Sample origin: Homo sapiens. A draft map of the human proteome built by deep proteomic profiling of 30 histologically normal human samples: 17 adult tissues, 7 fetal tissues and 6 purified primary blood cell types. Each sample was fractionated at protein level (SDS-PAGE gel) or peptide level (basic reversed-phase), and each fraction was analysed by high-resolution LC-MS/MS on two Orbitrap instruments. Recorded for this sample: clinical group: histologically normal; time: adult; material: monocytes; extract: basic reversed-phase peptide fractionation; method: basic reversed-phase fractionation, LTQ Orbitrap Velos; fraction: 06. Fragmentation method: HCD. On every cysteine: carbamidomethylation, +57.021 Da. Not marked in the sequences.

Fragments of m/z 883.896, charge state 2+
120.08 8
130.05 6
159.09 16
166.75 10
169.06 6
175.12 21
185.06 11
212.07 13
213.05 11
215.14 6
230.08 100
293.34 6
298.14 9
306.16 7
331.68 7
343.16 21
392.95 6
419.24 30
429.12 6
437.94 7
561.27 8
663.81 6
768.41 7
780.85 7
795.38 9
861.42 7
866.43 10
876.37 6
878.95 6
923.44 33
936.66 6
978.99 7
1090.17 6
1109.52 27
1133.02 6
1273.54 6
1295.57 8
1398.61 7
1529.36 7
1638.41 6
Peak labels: y1 +R 175.12 | y2 +M 306.16 | y3 +I 419.24 | y6 +FND 795.38 | y7 +A 866.43 | y8 +G 923.44 | y9 +W 1109.52 | y11 +GE 1295.57 | b2 +DN 230.08 | b3 +I 343.16 | b2-H2O 212.07 | b2-NH3 213.05 | immonium F 120.08 | immonium W 159.09
Potential peptides:
  DNIEGEWGAFNDIMR [firm, 99%]
Explained intensity: 64%
From protein: Cytoplasmic dynein 1 heavy chain 1 (DYNC1H1, Q14204)
Location: 1212-1226
Taxon: Homo sapiens
Neutral mass: 1765.777 Da
Residues whose order the peaks leave open: D1-N2, G5-E6, F10-D12